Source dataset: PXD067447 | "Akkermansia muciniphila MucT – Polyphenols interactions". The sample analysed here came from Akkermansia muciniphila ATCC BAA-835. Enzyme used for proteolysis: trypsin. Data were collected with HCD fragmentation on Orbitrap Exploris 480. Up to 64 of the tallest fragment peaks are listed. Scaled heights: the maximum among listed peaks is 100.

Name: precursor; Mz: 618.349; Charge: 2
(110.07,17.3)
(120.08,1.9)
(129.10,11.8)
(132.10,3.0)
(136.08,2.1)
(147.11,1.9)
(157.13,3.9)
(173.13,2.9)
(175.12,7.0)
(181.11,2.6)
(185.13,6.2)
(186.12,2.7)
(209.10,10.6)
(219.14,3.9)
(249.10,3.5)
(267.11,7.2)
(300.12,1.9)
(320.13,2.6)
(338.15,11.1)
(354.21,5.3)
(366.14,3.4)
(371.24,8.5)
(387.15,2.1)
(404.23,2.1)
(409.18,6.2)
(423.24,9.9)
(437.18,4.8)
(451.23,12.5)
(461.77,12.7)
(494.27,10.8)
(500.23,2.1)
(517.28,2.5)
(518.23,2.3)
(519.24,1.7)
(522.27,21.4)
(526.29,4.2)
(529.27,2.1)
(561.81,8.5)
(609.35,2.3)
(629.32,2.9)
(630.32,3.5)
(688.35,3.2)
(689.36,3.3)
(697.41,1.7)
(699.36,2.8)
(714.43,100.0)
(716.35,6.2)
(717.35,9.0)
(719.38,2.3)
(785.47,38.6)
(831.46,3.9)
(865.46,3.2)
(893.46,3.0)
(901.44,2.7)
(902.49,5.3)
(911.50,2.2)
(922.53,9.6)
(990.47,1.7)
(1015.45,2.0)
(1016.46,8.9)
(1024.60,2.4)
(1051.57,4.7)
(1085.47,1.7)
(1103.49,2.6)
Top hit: IAEHAPFVPVR
How sure: secure
Chemical formula: C58H90N16O14
Matched intensity: 74%
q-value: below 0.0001
Protein: YicC family protein (Amuc_1488, B2UL37)
Residues: 172-182
Taxon: Akkermansia muciniphila
Neutral mass: 1234.683 Da
Order not shown by the fragments: P6-V8, P9-V10
Peak labels: 175.12 (y_1), 371.24 (y_3), 714.43 (y_6), 785.47 (y_7), 922.53 (y_8), 461.77 (y_8(2+)), 1051.57 (y_9), 526.29 (y_9(2+)), 561.81 (y_10(2+)), 185.13 (b_2), 451.23 (b_4), 522.27 (b_5), 865.46 (b_8), 354.21 (y_3-NH3), 697.41 (y_6-NH3), 517.28 (y_9-H2O(2+)), 157.13 (a_2), 423.24 (a_4), 494.27 (a_5), 609.35 (precursor-H2O(2+)), 181.11 (HA-CO internal), 209.10 (HA internal), 249.10 (EH-H2O internal), 267.11 (EH internal), 320.13 (AEH-H2O internal), 338.15 (AEH internal), 409.18 (AEHA internal), 110.07 (imm(H)), 120.08 (imm(F))